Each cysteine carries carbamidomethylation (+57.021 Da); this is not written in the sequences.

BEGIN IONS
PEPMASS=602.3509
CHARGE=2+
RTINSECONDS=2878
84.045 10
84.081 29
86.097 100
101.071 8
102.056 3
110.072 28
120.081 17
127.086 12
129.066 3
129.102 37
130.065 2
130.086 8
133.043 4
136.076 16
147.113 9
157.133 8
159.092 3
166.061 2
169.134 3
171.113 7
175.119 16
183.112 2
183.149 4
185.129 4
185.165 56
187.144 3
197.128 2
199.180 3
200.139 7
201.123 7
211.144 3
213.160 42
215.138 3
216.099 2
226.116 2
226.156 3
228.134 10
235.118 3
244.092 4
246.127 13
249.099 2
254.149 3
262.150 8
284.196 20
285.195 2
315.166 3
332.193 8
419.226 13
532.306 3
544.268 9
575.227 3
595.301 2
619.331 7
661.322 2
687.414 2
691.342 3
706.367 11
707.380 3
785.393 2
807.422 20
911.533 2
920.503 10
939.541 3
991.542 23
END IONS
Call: IVALTSSLSNAK 99%
Modified residues: none; Formula: C52H94N14O18; Precursor mass error: +0.2 ppm; Intensity explained: 66%; Bonds covered: 9 of 11; Taxon: Dreissena polymorpha; Order not shown by the fragments: I1-V2, N10-A11
Assignments:
147.11,y1
332.19,y3
419.23,y4
532.31,y5
619.33,y6
706.37,y7
807.42,y8
920.50,y9
991.54,y10
213.16,b2
284.20,b3
129.10,y1-H2O
130.09,y1-NH3
200.14,y2-H2O
201.12,y2-NH3
315.17,y3-NH3
185.17,a2
157.13,int(AL-CO)
171.11,int(VA)
185.13,int(AL)
187.14,int(LT-CO)
197.13,int(LT-H2O)
215.14,int(LT)
84.08,immonium K-NH3
86.10,immonium L/I

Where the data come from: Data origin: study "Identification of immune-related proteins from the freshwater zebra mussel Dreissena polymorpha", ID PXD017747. Organism of origin: Dreissena polymorpha. The proteins underwent trypsin digestion. The mass spectrometer used for acquisition was Q Exactive HF.